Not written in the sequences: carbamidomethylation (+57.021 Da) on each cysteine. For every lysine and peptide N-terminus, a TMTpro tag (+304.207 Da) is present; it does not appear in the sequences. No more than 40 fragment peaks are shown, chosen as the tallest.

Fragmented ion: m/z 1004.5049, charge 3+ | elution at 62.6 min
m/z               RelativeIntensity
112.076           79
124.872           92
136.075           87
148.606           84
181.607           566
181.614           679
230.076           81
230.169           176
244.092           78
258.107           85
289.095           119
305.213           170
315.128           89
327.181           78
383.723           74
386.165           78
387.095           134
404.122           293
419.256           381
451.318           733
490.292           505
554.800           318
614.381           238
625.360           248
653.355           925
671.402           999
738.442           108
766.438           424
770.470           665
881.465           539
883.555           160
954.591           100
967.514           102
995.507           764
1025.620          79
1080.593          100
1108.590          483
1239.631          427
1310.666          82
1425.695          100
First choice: NAYIDNLMADGTCQDAAIVGYK
Conf.: 99%
Other possibilities: none
Mods: only the fixed ones
Formula: C118[13C]14H209N29[15N]4O42S2
Theoretical neutral mass: 3010.5025 Da
Intensity explained: 80%
Cleavages seen: 17 of 21
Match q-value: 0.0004
Protein: Profilin-1 (PFN1, P07737)
Residues: 5-26
Taxon: Homo sapiens
Precursor neutral mass: 3010.493 Da
Residues whose order the peaks leave open: G11-D15
Interpreted peaks:
immonium Y 136.075
internal DN 230.076
internal QD 244.092
internal DAA 258.107
internal CQ 289.095
intact tag 305.213
internal QDA 315.128
internal QDAA 386.165
internal CQD 404.122
b1 419.256
y1 451.318
b2 490.292
y2 614.381
a3 625.360
b3 653.355
y3 671.402
a4 738.442
b4 766.438
y4 770.470
b5 881.465
y5 883.555
y6 954.591
a6 967.514
b6 995.507
y7 1025.620
a7 1080.593
b7 1108.590
b8 1239.631
b9 1310.666
b10 1425.695

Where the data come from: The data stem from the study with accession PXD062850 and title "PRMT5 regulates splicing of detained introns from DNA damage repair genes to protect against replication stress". Sample source (organism): Homo sapiens. Experimental condition: material: Merkel cell carcinoma cells. Digestion: trypsin. Spectra were recorded on Orbitrap Eclipse using HCD fragmentation.